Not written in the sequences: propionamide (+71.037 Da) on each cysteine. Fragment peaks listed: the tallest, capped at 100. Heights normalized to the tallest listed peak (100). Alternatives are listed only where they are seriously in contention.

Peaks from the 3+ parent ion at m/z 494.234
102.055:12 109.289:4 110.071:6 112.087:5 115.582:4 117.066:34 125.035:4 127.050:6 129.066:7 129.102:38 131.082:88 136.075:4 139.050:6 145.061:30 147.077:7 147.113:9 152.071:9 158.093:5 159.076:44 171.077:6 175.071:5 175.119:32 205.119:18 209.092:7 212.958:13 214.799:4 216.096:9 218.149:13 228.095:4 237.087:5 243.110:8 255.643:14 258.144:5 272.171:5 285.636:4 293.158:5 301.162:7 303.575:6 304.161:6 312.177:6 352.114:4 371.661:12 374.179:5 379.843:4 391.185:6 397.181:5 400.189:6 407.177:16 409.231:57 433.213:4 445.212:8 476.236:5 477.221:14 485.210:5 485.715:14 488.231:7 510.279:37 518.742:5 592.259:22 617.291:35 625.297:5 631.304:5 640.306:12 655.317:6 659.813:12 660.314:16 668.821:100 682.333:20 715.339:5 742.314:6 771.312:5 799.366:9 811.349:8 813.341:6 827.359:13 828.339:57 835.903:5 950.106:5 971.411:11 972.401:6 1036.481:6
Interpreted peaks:
y1	175.119
y2	312.177
y3	409.231
y3++	205.119
y4	510.279
y4++	255.643
y5	625.297
y6	682.333
y10	1036.481
y10++	518.742
y12++	640.306
y13++	668.821
b2	145.061
b5	445.212
b9	799.366
b9++	400.189
b11	971.411
y1-NH3	158.093
y7-H2O++	397.181
y12-H2O++	631.304
y13-H2O++	659.813
y13-NH3++	660.314
b2-H2O	127.050
b9-H2O++	391.185
a2	117.066
precursor-H2O+++	488.231
internal GA	129.066
internal GSR	301.162
immonium E	102.055
immonium H	110.071
immonium R-NH3	112.087
Shortlist:
#1 GSGSRPGAEGDTPHR [0.99]
PTMs: none; Formula: C58H93N23O23; Intensity explained: 47%; Backbone bonds with an ion: 9 of 14; Species: Bos taurus; Order not shown by the fragments: G1-S2, S4-R5, P6-E9

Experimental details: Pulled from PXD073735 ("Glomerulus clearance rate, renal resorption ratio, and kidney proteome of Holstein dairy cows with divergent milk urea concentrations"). Sample: Bos taurus. Experimental condition: strain: German Holstein; material: kidney cortex and medulla; medium: total mixed ration, 15% crude protein. Peptides were produced with trypsin as the protease. Instrument: Q Exactive HF.